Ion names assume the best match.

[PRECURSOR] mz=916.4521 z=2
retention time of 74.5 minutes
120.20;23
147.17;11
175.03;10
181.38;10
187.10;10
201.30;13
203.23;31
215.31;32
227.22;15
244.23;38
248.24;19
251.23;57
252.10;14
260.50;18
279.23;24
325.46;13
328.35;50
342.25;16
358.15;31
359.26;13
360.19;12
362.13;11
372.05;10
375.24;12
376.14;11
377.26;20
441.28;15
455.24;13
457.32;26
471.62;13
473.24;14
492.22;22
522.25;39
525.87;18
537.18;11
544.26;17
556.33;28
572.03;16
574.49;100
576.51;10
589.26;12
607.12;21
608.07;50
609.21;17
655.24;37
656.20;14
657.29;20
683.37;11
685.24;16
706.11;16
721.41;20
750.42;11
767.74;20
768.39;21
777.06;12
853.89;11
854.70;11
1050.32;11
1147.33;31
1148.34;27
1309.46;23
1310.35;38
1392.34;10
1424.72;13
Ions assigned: y1+ = 175.03 | a2+ = 187.10 | b2+ = 215.31 | b3+ = 328.35 | y3+ = 377.26 | b4+ = 441.28 | y4+ = 492.22 | y9++ = 525.87 | b5+ = 556.33 | y10++ = 574.49 | y5+ = 655.24 | y5+ isotope = 656.20 | a6+ = 657.29 | b6+ = 685.24 | y6-H2O+ = 750.42 | y6+ = 768.39 | y9+ = 1050.32 | y10+ = 1147.33 | y10+ isotope = 1148.34
Suggested sequence: DVLLDEPPQGLYDAMR
How sure: secure
PTMs: none
Elemental formula: C80H126N20O27S
Calculated monoisotopic mass: 1830.8822 Da
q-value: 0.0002
From protein: Solute carrier family 18 member 3 (Slc18a3, Q3TYJ1)
Location: 483-498
Stretches of unproven order: D1-V2, P8-G10, A14-M15

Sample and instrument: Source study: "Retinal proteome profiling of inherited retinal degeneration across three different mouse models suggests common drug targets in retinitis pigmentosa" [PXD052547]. Organism of origin: Mus musculus. Conditions of this sample: material: retina; genotype: RhoP23H/WT heterozygous; health: retinitis pigmentosa model (autosomal dominant). For digestion, trypsin was used. Spectra were recorded on Orbitrap Fusion Lumos using HCD fragmentation. Fragment masses are of low resolution, good to about 0.5 m/z.